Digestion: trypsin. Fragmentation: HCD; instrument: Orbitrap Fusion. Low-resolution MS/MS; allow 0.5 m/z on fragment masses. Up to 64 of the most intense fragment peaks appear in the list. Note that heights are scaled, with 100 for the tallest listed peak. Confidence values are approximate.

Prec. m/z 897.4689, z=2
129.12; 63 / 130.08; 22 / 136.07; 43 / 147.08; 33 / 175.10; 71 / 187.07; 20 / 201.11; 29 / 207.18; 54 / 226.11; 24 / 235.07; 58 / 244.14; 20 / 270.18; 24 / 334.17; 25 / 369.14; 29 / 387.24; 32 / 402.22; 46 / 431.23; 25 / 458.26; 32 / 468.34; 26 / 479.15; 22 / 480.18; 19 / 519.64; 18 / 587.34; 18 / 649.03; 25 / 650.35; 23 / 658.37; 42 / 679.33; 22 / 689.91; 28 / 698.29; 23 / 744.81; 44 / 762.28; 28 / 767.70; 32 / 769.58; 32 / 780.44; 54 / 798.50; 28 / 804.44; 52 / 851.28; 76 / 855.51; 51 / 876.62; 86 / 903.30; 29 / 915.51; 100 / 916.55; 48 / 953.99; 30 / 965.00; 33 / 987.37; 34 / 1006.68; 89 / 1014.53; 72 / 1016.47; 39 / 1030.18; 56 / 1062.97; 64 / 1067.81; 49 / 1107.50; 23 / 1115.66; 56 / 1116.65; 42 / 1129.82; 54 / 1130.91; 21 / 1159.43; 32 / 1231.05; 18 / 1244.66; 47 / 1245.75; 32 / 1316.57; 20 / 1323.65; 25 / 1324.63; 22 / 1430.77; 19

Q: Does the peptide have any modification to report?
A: No, nothing to report.

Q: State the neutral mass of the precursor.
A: Neutral mass: 1792.923 Da; formula: (m/z − 1.00728) × 2.

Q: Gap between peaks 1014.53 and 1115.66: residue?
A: The interval measures 101.13 and matches threonine (T), residue mass 101.05.

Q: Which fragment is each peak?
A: [(915.51, "y9+"), (1014.53, "y10+"), (129.12, "y1-H2O+"), (235.07, "b2+"), (1115.66, "y11+"), (207.18, "a2+"), (780.44, "y15++ or b7+"), (916.55, "y9+ M+1"), (1244.66, "y12+"), (136.07, "immonium Y"), (1116.65, "y11+ M+1"), (658.37, "y6+"), (147.08, "y1+"), (1245.75, "y12+ M+1"), (458.26, "y9++"), (762.28, "b7-H2O+"), (431.23, "y4+"), (679.33, "b6+"), (479.15, "b4+"), (1430.77, "y14+")]

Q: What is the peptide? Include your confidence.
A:
* AYEDAETVTGVINGKVK 0.99

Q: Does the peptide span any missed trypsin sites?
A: 1, located after K15.